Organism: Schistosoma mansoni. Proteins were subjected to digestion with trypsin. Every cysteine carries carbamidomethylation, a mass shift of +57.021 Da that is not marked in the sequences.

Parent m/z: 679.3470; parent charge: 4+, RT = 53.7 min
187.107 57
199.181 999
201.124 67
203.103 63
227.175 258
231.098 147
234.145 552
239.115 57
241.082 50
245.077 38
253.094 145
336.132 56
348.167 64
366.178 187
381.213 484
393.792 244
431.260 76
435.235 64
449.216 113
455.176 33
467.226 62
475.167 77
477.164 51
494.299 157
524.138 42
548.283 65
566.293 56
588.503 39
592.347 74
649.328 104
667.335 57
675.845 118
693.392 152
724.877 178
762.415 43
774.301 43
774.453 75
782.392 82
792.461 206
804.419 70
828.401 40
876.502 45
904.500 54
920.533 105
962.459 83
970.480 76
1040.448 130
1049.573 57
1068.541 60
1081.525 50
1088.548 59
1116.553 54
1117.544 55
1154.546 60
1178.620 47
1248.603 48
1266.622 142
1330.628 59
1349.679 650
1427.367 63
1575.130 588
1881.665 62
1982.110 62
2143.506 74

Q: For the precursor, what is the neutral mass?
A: Taking the proton mass 1.00728 off the m/z and then multiplying by 4 gives 2713.359 Da.

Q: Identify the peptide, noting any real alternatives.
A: LLLDHTVTEEDVGNEEGRNVLFSK (prob. 0.99)

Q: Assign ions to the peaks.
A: 234.145 [y(2)], 381.213 [y(3)], 494.299 [y(4)], 920.533 [y(8)], 1049.573 [y(9)], 1178.620 [y(10)], 1349.679 [y(12)], 724.877 [y(13)(2+)], 782.392 [y(14)(2+)], 227.175 [b(2)], 592.347 [b(5)], 693.392 [b(6)], 792.461 [b(7)], 1266.622 [b(11)], 774.453 [b(7)-H2O], 1248.603 [b(11)-H2O], 199.181 [a(2)], 201.124 [internal TV], 203.103 [internal TE-CO], 231.098 [internal TE], 239.115 [internal HT], 245.077 [internal ED], 253.094 [internal DH], 366.178 [internal LDH], 467.226 [internal LDHT], 475.167 [internal TEED]

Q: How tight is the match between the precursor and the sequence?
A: Compared with the calculated m/z (679.3462), the error amounts to +1.1 ppm.